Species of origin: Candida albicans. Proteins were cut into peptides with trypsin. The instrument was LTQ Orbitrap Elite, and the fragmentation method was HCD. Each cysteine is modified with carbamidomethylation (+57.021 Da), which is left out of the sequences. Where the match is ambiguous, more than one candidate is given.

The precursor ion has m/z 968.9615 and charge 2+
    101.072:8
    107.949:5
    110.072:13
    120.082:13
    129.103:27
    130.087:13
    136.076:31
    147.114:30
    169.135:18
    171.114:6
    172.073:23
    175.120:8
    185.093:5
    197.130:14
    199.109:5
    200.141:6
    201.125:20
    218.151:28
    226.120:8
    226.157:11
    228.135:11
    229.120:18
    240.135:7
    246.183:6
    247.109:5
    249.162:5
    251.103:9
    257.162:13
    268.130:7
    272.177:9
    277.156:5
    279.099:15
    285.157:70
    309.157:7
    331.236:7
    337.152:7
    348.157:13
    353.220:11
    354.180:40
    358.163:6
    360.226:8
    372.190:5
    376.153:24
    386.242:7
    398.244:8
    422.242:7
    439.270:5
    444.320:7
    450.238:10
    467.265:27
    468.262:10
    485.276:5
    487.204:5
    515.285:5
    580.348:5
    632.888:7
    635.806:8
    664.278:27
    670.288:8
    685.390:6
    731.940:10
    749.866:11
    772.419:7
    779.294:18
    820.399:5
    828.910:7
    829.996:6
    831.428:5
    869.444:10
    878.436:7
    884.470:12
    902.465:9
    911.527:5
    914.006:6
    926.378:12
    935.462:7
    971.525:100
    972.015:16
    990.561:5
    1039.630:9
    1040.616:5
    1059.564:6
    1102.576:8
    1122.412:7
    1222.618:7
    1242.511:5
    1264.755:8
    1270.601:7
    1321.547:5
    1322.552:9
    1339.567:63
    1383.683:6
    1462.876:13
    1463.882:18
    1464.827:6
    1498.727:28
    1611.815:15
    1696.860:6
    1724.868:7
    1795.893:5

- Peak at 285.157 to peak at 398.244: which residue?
  Spacing 113.087 -> leucine or isoleucine (L/I), residue mass 113.084.

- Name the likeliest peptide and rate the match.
    NGLLSIPSTQFN[Deamidated]GCNDAK, 0.99

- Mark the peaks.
  147.114: y1, 218.151: y2, 664.278: y6, 926.378: y8, 1242.511: y11, 1339.567: y12, 670.288: y12^2+, 172.073: b2, 285.157: b3, 398.244: b4, 485.276: b5, 129.103: y1-18, 130.087: y1-17, 200.141: y2-18, 201.125: y2-17, 1321.547: y12-18, 1322.552: y12-17, 268.130: b3-17, 467.265: b5-18, 580.348: b6-18, 257.162: a3, 101.072: immonium Q, 120.082: immonium F